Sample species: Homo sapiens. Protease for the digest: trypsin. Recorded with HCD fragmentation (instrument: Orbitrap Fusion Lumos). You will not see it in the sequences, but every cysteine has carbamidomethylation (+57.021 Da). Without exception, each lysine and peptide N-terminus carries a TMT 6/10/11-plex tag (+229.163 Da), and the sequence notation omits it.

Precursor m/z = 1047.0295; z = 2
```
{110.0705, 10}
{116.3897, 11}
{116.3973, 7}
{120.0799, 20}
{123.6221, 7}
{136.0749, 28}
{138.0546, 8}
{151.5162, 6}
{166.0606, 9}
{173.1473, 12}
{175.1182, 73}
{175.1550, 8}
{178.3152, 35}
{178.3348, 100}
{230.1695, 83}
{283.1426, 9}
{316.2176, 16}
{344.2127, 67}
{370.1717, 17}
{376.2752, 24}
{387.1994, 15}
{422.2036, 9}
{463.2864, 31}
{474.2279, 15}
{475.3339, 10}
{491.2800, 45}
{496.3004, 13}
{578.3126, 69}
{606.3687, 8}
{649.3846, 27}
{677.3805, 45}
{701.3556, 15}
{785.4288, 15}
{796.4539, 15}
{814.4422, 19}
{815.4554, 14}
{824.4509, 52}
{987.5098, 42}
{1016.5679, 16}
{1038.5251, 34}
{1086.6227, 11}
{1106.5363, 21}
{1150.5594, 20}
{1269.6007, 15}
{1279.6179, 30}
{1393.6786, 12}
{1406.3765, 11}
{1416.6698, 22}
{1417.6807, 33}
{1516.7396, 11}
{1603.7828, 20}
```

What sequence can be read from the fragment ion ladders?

The precursor's neutral mass is 2092.044 Da, given m/z 1047.0295 and charge 2+.

y fragments, read from the C-terminus, starting with one water and one proton (19.018):
y1 175.1182: +156.1004 = R
y3 387.1994: +212.0812 = possibly D + P
y4 474.2279: +87.0285 = S
y6 701.3556: +227.1277 = possibly A + R, or L/I + N, or Q + V
y7 814.4422: +113.0866 = L/I
y9 1106.5363: +292.0941 = possibly E + Y
y10 1269.6007: +163.0644 = Y
y11 1416.6698: +147.0691 = F
Going from the last y ion to the whole peptide (MH+): 676.38 = a gap that this step does not resolve

b-ion ladder, read starting at the N-terminus, from a single proton (1.007):
b1 344.2127: +343.2054 = N with the terminal +229.16
b2 491.2800: +147.0673 = F
b3 578.3126: +87.0326 = S
b4 677.3805: +99.0679 = V
b5 824.4509: +147.0704 = F
b6 987.5098: +163.0589 = Y
b7 1150.5594: +163.0496 = Y
b8 1279.6179: +129.0585 = E

Combined: NFSVFYYEL[227.1277 Da]S[212.0812 Da]R. These steps give only the mass of each gap. Read L as L or I.

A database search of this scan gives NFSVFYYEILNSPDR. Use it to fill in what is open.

The gap of 227.1277 is LN, calculated 227.127.
The gap of 212.0812 is PD, calculated 212.080.
Peptide mass: 2092.047 Da (calculated).

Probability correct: 99%
Ion assignments: immonium F (120.08), immonium Y (136.07), y1 (175.12), tag ion (230.17), a1 (316.22), b1 (344.21), y3-NH3 (370.17), y3 (387.20), a2 (463.29), y4 (474.23), b2 (491.28), b3 (578.31), a4 (649.38), b4 (677.38), y6 (701.36), a5 (796.45), y7 (814.44), b5 (824.45), b6 (987.51), prec-NH3^2 (1038.53), y9 (1106.54), b7 (1150.56), y10 (1269.60), b8 (1279.62), y11 (1416.67), y11 13C (1417.68)